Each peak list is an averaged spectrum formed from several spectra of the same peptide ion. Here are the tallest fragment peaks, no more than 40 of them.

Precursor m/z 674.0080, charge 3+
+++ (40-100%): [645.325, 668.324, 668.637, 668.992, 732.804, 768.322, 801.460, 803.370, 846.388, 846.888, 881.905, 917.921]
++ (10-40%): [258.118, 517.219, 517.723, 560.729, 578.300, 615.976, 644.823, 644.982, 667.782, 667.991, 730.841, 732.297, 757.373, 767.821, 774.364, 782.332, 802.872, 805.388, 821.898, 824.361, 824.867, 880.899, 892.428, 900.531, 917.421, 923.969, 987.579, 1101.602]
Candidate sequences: {"SSGGHENLHNSVDEALLLK": "99%"}
Molecular formula: C85H138N26O31 | Calculated mass: 2019.0021 Da | Intensity explained: 49% | Stretches of unproven order: G3-L8, L18-K19
Fragment ions:
m/z 517.219: b10++
m/z 517.723: b10++ 13C
m/z 560.729: b11++
m/z 615.976: y17+++
m/z 644.982: y18+++
m/z 645.325: y18+++ 13C
m/z 667.782: b13++
m/z 667.991: precursor-H2O+++
m/z 668.324: precursor-NH3+++
m/z 732.297: b14++
m/z 732.804: b14++ 13C
m/z 767.821: b15++
m/z 768.322: b15++ 13C
m/z 782.332: b8
m/z 801.460: y7
m/z 824.361: b16++
m/z 824.867: b16++ 13C
m/z 880.899: b17++
m/z 900.531: y8
m/z 1101.602: y10

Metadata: Source species: Zea mays. The data were collected using CID fragmentation.